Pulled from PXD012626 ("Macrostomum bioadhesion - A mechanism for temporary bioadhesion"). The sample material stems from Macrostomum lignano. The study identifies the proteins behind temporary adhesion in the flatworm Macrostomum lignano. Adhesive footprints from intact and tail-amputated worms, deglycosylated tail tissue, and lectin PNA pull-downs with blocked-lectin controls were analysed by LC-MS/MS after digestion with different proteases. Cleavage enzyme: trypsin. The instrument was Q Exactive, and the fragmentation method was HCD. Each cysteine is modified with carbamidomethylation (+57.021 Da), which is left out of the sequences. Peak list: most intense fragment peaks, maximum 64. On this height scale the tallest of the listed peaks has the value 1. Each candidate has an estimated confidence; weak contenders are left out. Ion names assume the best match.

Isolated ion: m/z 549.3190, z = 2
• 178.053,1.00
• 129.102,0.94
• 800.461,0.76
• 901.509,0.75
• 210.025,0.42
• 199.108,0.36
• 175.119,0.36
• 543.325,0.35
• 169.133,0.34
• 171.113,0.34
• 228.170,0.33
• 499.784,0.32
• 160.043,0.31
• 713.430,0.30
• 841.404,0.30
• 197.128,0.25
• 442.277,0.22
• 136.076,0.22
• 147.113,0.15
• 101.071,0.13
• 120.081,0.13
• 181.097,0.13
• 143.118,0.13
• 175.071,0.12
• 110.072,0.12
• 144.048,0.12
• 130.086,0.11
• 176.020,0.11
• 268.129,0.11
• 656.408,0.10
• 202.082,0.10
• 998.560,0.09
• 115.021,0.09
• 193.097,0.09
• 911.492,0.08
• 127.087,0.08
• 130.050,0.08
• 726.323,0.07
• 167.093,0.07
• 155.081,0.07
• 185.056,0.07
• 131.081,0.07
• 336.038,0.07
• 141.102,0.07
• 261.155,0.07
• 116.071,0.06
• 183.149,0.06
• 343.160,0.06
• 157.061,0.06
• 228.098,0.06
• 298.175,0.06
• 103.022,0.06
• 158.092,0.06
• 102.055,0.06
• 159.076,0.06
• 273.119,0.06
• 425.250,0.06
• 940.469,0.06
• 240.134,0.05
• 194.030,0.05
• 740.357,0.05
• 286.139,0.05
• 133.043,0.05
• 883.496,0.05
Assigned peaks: 175.12 y1, 442.28 y4, 543.33 y5, 656.41 y6, 713.43 y7, 800.46 y8, 901.51 y9, 998.56 y10, 499.78 y10²⁺, 197.13 b2, 298.18 b3, 158.09 y1-NH3, 425.25 y4-NH3, 883.50 y9-H2O, 169.13 a2, 268.13 PTS-H2O internal, 286.14 PTS internal, 343.16 PTSG internal
Rank 1: VPTSGITPVAR
Match probability: 99%
Close rivals: none found
Mods: none | Mass error: -0.6 ppm | Matched intensity: 37% | Bonds covered: 8 of 10 | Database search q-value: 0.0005 | Precursor neutral mass: 1096.623 Da | Residues whose order the peaks leave open: P8-A10